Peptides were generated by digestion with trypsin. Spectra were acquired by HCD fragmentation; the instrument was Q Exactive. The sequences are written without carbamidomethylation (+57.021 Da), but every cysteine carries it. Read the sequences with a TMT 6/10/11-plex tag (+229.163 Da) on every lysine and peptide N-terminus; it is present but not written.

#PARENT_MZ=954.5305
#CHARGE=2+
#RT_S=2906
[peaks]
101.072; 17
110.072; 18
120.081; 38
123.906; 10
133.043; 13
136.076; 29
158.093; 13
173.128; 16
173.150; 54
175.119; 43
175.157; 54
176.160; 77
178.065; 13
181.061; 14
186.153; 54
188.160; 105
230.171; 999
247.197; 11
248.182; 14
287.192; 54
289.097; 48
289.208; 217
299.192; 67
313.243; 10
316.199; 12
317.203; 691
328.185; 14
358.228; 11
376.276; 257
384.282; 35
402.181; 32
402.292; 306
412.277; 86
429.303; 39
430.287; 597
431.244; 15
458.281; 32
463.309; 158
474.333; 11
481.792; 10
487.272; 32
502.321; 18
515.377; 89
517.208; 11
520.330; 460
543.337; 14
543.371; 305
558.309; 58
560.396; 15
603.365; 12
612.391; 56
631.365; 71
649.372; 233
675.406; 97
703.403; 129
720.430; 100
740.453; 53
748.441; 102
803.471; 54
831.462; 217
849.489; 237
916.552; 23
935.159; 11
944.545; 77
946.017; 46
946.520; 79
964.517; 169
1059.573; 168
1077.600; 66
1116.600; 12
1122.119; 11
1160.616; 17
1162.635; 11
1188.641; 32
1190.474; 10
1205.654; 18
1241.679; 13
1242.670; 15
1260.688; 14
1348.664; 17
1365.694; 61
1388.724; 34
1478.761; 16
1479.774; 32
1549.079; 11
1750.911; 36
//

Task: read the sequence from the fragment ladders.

At charge 2+, a precursor m/z of 954.5305 gives a neutral mass of 1907.046 Da.

Start at 19.018 (water plus a proton) and follow the y series from the C-terminus:
y1 376.276: +357.258 = K(+229.16)
y2 463.309: +87.033 = S
y3 520.330: +57.021 = G
y4 649.372: +129.042 = E
y5 748.441: +99.069 = V
y6 849.489: +101.048 = T
y7 964.517: +115.028 = D
y8 1077.600: +113.083 = L/I
y9 1205.654: +128.054 = Q
y10 1365.694: +160.040 = C(+57.02)
y11 1478.761: +113.067 = L/I
The whole peptide (MH+) lies 429.29 above the last y ion, matching possibly L/I + S, or T + V, after taking off the terminal +229.16 (order not shown)

b fragments, read from the N-terminus, starting with one proton (1.007):
b1 317.203: +316.196 = S with the terminal +229.16
b2 430.287: +113.084 = L/I
b3 543.371: +113.084 = L/I
b4 703.403: +160.032 = C(+57.02)
b5 831.462: +128.059 = Q
b6 944.545: +113.083 = L/I
b7 1059.573: +115.028 = D
b8 1160.616: +101.043 = T
b10 1388.724: +228.108 = possibly D + L/I, or E + V, or M + P (order not shown)
Delta (MH+ - H2O - last b): 501.32 = a gap that this step does not resolve

This spectrum was matched to SIICQIDTVEGSK, which has a computed mass of 1907.044 Da. The steps do not tell L from I, so the letters chosen there are not shown by the ladders.

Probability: 99%
Peak labels:
y1 376.276
y2 463.309
y3 520.330
y4 649.372
y5 748.441
y6 849.489
y7 964.517
y8 1077.600
y9 1205.654
y10 1365.694
y11 1478.761
b1 317.203
b2 430.287
b3 543.371
b4 703.403
b5 831.462
b6 944.545
b7 1059.573
b8 1160.616
b10 1388.724
y3-H2O 502.321
y4-H2O 631.365
y9-NH3 1188.641
y10-NH3 1348.664
b2-H2O 412.277
b9-H2O 1241.679
b9-NH3 1242.670
a1 289.208
a2 402.292
a3 515.377
a4 675.406
a5 803.471
a6 916.552
precursor-NH3++ 946.017
internal-CQ 289.097
internal-ICQ 402.181
internal-CQID 517.208
imm. Q 101.072
imm. C(cam) 133.043
tag ion 230.171
precursor-NH3++ M+1 946.520